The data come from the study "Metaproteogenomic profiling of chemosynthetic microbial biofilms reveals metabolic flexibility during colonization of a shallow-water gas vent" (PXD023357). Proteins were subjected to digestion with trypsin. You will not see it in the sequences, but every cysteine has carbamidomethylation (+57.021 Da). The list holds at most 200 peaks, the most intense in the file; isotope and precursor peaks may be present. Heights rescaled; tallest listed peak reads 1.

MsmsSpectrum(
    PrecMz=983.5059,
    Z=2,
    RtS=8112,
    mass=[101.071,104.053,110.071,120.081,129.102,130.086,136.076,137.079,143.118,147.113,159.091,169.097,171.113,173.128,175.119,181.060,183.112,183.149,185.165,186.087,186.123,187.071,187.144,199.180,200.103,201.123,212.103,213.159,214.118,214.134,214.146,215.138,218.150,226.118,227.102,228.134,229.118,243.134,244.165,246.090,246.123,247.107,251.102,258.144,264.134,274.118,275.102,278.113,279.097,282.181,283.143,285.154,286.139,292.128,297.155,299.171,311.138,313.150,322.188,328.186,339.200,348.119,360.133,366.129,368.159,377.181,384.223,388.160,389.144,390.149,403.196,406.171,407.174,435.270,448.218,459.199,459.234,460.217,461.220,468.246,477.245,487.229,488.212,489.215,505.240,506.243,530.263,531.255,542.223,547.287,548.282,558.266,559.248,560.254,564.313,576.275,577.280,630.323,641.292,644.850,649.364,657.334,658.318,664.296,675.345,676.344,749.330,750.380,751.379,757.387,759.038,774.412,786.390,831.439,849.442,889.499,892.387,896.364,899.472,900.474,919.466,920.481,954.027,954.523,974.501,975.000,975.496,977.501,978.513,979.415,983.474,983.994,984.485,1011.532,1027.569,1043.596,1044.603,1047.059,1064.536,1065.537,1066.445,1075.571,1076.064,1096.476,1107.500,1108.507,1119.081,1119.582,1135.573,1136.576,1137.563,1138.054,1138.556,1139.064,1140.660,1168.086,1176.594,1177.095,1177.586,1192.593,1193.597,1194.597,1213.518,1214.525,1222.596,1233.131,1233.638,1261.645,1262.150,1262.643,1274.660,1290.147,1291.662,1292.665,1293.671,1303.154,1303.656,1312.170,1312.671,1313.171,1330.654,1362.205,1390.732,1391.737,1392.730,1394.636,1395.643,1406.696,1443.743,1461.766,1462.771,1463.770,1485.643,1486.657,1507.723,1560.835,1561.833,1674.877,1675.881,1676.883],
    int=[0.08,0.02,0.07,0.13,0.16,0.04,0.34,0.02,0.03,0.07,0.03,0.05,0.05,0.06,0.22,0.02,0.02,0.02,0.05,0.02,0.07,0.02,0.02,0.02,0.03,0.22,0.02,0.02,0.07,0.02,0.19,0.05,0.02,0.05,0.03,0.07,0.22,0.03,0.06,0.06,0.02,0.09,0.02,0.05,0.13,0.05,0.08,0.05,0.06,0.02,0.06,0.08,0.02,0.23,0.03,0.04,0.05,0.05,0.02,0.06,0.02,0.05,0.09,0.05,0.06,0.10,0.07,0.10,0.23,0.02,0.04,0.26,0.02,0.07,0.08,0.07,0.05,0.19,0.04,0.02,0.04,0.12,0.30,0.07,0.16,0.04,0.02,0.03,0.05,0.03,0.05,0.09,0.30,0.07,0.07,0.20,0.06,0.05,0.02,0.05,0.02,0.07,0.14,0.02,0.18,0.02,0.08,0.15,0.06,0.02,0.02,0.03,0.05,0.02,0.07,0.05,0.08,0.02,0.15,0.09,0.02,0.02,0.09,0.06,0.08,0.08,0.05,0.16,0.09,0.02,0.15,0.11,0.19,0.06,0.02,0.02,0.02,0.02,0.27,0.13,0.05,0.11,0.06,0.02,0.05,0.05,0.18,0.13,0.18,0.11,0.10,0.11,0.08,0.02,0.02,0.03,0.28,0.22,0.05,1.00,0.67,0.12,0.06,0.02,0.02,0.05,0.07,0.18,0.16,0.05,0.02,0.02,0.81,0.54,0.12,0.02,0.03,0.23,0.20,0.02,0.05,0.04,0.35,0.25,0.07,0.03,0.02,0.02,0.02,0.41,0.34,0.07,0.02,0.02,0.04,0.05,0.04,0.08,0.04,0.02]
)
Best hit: QYNVAVVGASGAVGEELFR
Confidence: 99%
Modifications: none
Chemical formula: C87H136N24O28
Theoretical neutral mass: 1964.9956 Da
Explained intensity: 60%
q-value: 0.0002
Observed mass: 1964.997 Da
Order taken from the database: G14-E15
Fragment ions:
101.071	a1
120.081	immonium F
136.076	immonium Y
137.079	immonium Y 13C
143.118	internal-VA-CO
171.113	internal-VA
175.119	y1
186.123	internal-NV-CO
187.071	internal-GE
214.118	internal-NV
215.138	internal-EL-CO
228.134	internal-VGA
243.134	internal-EL
264.134	a2
274.118	b2-H2O
275.102	b2-NH3
278.113	internal-YN
285.154	internal-NVA
286.139	internal-VGE
292.128	b2
322.188	y2
377.181	internal-YNV
384.223	internal-NVAV
388.160	b3-H2O
389.144	b3-NH3
390.149	b3-NH3 13C
406.171	b3
407.174	b3 13C
435.270	y3
448.218	internal-YNVA
477.245	a4
487.229	b4-H2O
488.212	b4-NH3
489.215	b4-NH3 13C
505.240	b4
506.243	b4 13C
547.287	y4-NH3
548.282	a5
558.266	b5-H2O
559.248	b5-NH3
560.254	b5-NH3 13C
564.313	y4
576.275	b5
577.280	b5 13C
657.334	b6-H2O
658.318	b6-NH3
675.345	b6
676.344	b6 13C
750.380	y6
751.379	y6 13C
757.387	b7-NH3
774.412	b7
831.439	b8
849.442	y7
919.466	y18++
920.481	y8
974.501	precursor-H2O++
975.000	precursor-H2O++ 13C
975.496	precursor-H2O++ 13C2
977.501	y9
1064.536	y10
1065.537	y10 13C
1135.573	y11
1136.576	y11 13C
1192.593	y12
1193.597	y12 13C
1194.597	y12 13C2
1291.662	y13
1292.665	y13 13C
1293.671	y13 13C2
1390.732	y14
1391.737	y14 13C
1392.730	y14 13C2
1443.743	y15-H2O
1461.766	y15
1462.771	y15 13C
1463.770	y15 13C2
1560.835	y16
1561.833	y16 13C
1674.877	y17
1675.881	y17 13C
1676.883	y17 13C2